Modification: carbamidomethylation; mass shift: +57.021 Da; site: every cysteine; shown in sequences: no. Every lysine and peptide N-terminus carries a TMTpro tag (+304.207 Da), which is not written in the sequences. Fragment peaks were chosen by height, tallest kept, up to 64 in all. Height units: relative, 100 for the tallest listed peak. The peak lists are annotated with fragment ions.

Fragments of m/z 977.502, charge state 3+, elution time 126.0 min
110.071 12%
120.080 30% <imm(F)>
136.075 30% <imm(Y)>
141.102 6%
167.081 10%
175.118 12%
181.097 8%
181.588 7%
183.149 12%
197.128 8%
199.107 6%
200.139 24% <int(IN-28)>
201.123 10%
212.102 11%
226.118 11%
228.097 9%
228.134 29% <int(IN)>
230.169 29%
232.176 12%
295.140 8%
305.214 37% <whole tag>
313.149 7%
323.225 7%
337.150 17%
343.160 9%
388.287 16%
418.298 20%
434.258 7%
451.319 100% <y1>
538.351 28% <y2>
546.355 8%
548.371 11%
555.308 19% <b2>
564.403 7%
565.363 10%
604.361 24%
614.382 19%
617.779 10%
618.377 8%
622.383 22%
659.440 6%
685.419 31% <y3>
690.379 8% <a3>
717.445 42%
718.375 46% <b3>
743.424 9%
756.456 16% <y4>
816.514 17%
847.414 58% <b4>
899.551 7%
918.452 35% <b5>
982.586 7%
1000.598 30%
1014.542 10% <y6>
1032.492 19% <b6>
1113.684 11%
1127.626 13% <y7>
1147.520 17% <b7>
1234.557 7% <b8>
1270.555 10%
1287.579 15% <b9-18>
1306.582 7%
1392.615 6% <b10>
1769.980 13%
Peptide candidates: {"SYYEANDSASAINIIEEAFSK": "almost certain, 99%"}
Theoretical neutral mass: 2929.4842 Da | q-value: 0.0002 | Protein: General transcription factor IIIC, polypeptide 3 (Gtf3c3, Q3TMP1) | Protein positions: 295-315 | Order not shown by the fragments: S1-Y2, A9-S10, A11-I14
Further peaks fit a co-eluting peptide: LGEIVTTIPTIGFNVETVEYK [z=3] - b3 604.361, y2 614.382, b4 717.445, y3 743.424, b5 816.514

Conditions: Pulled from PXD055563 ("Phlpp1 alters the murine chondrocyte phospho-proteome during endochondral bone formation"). The sample under study is from Mus musculus. Conditions of this sample: material: chondrocytes; extract: total protein (unenriched); fraction: 03. Enzymatic digestion was performed using trypsin. Tandem mass spectra were obtained on Orbitrap Fusion Lumos.